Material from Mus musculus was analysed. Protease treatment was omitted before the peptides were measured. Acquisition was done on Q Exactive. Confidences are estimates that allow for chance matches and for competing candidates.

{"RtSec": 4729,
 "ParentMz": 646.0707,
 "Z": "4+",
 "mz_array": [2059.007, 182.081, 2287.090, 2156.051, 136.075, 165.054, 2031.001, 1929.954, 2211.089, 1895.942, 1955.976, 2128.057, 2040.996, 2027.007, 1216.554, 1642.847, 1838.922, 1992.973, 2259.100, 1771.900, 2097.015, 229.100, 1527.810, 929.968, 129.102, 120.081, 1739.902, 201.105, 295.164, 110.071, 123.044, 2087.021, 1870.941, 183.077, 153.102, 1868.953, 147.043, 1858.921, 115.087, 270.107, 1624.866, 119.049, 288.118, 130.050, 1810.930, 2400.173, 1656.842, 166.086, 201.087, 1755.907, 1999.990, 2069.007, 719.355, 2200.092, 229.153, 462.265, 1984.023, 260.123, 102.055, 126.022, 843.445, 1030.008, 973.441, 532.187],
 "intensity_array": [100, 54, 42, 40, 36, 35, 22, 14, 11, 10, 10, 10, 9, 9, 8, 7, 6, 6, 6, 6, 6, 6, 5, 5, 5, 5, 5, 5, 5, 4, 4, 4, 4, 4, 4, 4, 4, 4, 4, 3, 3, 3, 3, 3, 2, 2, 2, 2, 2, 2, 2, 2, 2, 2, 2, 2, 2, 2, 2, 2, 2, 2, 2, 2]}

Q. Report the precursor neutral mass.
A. 2580.254 Da, calculated as (m/z − 1.00728) × 4.

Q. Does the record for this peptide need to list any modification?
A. Yes, it bears acetylation on the N-terminus.

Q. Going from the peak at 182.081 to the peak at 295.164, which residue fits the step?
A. Observed 113.083, residue mass 113.084, matched to leucine or isoleucine (L/I).

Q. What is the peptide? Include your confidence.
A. [Acetyl]-SASEDVWRKDLKMIHGYPMIY
Reliability: confident, 99%

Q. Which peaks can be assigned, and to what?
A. 2059.01 -> b17+, 182.08 -> y1+, 2287.09 -> b19+, 2156.05 -> b18+, 136.08 -> imm. Y, 2031.00 -> a17+, 1895.94 -> b16+, 2128.06 -> a18+, 2041.00 -> b17-H2O+, 1216.55 -> b10+, 1838.92 -> b15+, 2259.10 -> a19+, 229.10 -> PM internal, 201.11 -> PM-CO internal, 295.16 -> y2+, 110.07 -> imm. H, 183.08 -> b2-H2O+, 270.11 -> b3-H2O+, 288.12 -> b3+, 130.05 -> b1+, 1810.93 -> a15+, 2400.17 -> b20+, 201.09 -> b2+, 719.36 -> b18+++, 260.12 -> a3+, 102.06 -> a1+, 1030.01 -> b17++, 973.44 -> b8+, 532.19 -> b5+

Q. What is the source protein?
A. Sulfotransferase 1B1 (Sult1b1, Q9QWG7), residues 2 to 22.

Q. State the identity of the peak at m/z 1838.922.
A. m/z: 1838.922 | Ion: b15+ | Description: the first 15 residues (SASEDVWRKDLKMIH), charge 1+

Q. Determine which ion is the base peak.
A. You are looking at b17+ at m/z 2059.007, which corresponds to the first 17 residues (SASEDVWRKDLKMIHGY), charge 1+.